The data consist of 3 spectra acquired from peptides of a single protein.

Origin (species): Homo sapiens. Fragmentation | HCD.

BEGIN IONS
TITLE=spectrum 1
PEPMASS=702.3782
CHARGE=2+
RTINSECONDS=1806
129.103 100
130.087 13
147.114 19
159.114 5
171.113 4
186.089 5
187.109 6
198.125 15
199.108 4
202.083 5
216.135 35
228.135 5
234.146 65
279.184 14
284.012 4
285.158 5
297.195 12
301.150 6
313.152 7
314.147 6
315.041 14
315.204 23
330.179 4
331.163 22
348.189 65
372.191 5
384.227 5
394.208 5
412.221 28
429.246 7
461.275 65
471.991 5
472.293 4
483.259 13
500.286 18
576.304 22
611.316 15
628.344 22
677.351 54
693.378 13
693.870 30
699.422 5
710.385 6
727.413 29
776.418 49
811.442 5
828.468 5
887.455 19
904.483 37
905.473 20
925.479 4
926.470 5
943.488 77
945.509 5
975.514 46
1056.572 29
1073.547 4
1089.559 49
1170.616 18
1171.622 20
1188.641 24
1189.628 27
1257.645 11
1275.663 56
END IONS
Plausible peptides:
1. KSVNAQVTDINSK (99%)
Fragment annotation:
129.10,y1-H2O
130.09,y1-NH3
147.11,y1
159.11,internal-SV-CO
186.09,internal-NA
187.11,internal-SV
198.13,b2-H2O
199.11,b2-NH3
202.08,internal-NS
216.14,b2
228.14,internal-QV
234.15,y2
285.16,internal-VNA
297.20,b3-H2O
301.15,internal-SVN
314.15,internal-NAQ
315.20,b3
330.18,y3-H2O
331.16,y3-NH3
348.19,y3
372.19,internal-SVNA
412.22,b4-NH3
429.25,b4
461.28,y4
472.29,a5
483.26,b5-NH3
500.29,b5
576.30,y5
611.32,b6-NH3
628.34,b6
677.35,y6
693.38,precursor-H2O 2+
693.87,precursor-NH3 2+
699.42,a7
710.39,b7-NH3
727.41,b7
776.42,y7
811.44,b8-NH3
828.47,b8
887.46,y8-NH3
904.48,y8
925.48,b9-H2O
926.47,b9-NH3
943.49,b9
975.51,y9
1056.57,b10
1089.56,y10
1170.62,b11
1171.62,b11 M+1
1257.65,b12
1275.66,y12

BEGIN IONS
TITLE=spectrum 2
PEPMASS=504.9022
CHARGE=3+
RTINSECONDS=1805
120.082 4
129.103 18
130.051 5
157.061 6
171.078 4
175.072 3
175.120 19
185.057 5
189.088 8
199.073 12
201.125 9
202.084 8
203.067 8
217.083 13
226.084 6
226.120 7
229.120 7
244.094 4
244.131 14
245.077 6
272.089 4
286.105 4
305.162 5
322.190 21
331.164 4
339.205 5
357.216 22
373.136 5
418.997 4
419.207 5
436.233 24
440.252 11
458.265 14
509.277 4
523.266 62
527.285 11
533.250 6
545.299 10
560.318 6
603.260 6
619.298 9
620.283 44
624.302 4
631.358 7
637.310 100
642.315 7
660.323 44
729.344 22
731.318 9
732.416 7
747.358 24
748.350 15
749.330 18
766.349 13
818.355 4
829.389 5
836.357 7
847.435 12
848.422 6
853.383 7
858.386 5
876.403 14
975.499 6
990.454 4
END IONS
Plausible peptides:
1. KDITSDSENSNFR (99%)
Fragment annotation:
120.08,F immonium
171.08,internal-TS-H2O
175.07,internal-SD-CO
175.12,y1
185.06,internal-SD-H2O
189.09,internal-TS
199.07,internal-SE-H2O
201.13,internal-DI-CO
202.08,internal-NS
203.07,internal-SD
217.08,internal-SE
226.08,internal-EN-H2O
226.12,b2-H2O
229.12,internal-DI
244.09,internal-EN
244.13,b2
305.16,y2-NH3
322.19,y2
339.21,b3-H2O
357.22,b3
419.21,y3-NH3
436.23,y3
440.25,b4-H2O
458.27,b4
523.27,y4
527.29,b5-H2O
545.30,b5
619.30,y5-H2O
620.28,y5-NH3
637.31,y5
642.32,b6-H2O
660.32,b6
729.34,b7-H2O
747.36,b7
748.35,y6-H2O
749.33,y6-NH3
766.35,y6
836.36,y7-NH3
853.38,y7
858.39,b8-H2O
876.40,b8
990.45,b9

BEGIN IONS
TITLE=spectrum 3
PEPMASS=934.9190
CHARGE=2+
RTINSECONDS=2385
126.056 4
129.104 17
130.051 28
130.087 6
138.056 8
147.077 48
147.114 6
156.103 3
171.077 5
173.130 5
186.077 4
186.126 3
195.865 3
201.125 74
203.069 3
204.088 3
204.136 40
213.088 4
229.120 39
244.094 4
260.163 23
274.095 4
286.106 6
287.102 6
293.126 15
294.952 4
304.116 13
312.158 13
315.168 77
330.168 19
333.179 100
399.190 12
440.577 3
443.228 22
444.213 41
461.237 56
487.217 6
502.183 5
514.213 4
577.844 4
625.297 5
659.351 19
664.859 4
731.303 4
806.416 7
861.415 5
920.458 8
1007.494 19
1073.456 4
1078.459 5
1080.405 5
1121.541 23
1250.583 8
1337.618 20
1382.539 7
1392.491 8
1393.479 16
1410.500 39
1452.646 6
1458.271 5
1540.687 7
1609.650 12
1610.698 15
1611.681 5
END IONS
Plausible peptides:
1. DITSDSENSNFRNEIQ (99%)
Fragment annotation:
130.05,y1-NH3
147.08,y1
201.13,a2
229.12,b2
260.16,y2
286.11,internal-TSD-H2O
304.12,internal-TSD
312.16,b3-H2O
330.17,b3
399.19,b4-H2O
514.21,b5-H2O
659.35,y5
806.42,y6
920.46,y7
1007.49,y8
1121.54,y9
1250.58,y10
1337.62,y11
1452.65,y12

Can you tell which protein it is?
Tumor necrosis factor receptor superfamily member 6 (FAS, P25445).

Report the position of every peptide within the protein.
KSVNAQVTDINSK (21-33), KDITSDSENSNFR (316-328), DITSDSENSNFRNEIQ (317-332).

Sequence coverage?
30 of its 335 residues (9%).